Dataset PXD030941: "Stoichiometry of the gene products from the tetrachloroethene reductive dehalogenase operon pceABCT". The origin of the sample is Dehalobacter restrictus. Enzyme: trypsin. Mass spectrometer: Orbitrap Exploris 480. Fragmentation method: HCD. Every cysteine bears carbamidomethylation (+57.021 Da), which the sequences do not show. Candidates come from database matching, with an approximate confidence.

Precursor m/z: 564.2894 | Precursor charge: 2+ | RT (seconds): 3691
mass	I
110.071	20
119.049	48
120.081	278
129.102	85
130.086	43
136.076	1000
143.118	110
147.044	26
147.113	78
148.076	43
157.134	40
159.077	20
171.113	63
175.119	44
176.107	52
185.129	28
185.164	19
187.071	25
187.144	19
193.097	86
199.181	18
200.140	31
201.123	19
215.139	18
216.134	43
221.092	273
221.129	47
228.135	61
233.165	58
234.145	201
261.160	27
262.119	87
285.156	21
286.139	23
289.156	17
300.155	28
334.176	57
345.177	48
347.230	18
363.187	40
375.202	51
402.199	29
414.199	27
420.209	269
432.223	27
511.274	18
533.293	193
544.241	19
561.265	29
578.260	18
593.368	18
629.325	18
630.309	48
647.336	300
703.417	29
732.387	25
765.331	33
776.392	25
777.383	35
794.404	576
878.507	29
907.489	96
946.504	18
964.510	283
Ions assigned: 147.113 y1 +K; 234.145 y2 +S; 363.187 y3 +E; 420.209 y4 +G; 533.293 y5 +L; 647.336 y6 +N; 794.404 y7 +F; 907.489 y8 +I; 964.510 y9 +G; 221.092 b2 +YG; 334.176 b3 +I; 129.102 y1-18; 130.086 y1-17; 216.134 y2-18; 345.177 y3-18; 402.199 y4-18; 629.325 y6-18; 630.309 y6-17; 776.392 y7-18; 777.383 y7-17; 946.504 y9-18; 578.260 b5-17; 193.097 a2; 143.118 internal GI-28; 159.077 internal GE-28; 171.113 internal GI; 187.071 internal GE; 200.140 internal NL-28; 228.135 internal NL; 233.165 internal IF-28; 261.160 internal IF; 262.119 internal FN; 285.156 internal NLG; 300.155 internal LGE; 375.202 internal IFN; 414.199 internal NLGE; 432.223 internal GIFN; 120.081 imm(F); 136.076 imm(Y)
Sequences that fit:
- YGIFNLGESK (confidence 99%)
Modified residues: none; Elemental formula: C52H78N12O16; Monoisotopic mass: 1126.5659 Da; Precursor mass error: -1.4 ppm; Share of listed intensity explained: 87%; Backbone bonds with an ion: 9 of 9; Observed mass: 1126.564 Da